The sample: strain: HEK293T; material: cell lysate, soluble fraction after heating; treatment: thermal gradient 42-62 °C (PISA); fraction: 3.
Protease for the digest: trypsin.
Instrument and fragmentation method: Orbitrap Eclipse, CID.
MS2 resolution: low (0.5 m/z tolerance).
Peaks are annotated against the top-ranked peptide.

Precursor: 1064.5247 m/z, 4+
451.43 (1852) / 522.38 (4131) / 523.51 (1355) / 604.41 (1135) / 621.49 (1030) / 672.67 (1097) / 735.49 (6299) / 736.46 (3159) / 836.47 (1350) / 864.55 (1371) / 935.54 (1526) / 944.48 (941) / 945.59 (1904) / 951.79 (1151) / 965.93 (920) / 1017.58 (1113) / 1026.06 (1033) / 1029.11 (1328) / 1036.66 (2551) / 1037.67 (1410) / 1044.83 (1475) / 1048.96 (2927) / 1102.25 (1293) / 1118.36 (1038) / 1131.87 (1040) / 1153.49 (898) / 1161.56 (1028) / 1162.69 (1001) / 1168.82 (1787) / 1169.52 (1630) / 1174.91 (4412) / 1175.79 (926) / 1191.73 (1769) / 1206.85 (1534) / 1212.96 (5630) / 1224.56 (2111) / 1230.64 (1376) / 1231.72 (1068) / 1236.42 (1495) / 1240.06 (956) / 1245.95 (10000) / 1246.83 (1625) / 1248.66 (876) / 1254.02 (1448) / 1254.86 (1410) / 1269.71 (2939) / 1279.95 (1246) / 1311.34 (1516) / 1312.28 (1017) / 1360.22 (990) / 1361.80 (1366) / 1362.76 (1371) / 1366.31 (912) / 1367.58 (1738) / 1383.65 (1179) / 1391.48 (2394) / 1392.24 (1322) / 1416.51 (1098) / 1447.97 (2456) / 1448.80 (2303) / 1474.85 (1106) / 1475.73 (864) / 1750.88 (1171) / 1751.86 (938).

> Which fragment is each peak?
y1 +K[TMTpro] at 451.43, y2 +A at 522.38, y3 +V at 621.49, y5 +EN at 864.55, y6 +A at 935.54, y7 +T at 1036.66, y9 +GI at 1206.85, y17++ at 1118.36, y20+++ +GLT at 836.47, y21++ +D at 1311.34, y22++ +C[Carbamidomethyl] at 1391.48, y23++ +L at 1447.97, b3 +[TMTpro]-IGE at 604.41, b6 +MPL at 945.59, b8 +TD at 1161.56, b9 +S at 1248.66, b10 +I at 1361.80, b11 +L at 1474.85, b9-H2O at 1230.64, y4 or b4 at 735.49, y18++ or b19-H2O++ at 1168.82, y2 isotope at 523.51, y7 isotope at 1037.67, b9-H2O isotope at 1231.72, b10 isotope at 1362.76, b11 isotope at 1475.73

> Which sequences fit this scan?
[TMTpro]-IGEMPLTDSILC[Carbamidomethyl]DGLTDAFHNC[Carbamidomethyl]HM[Oxidation]GITAENVAK[TMTpro]
Conf.: 99%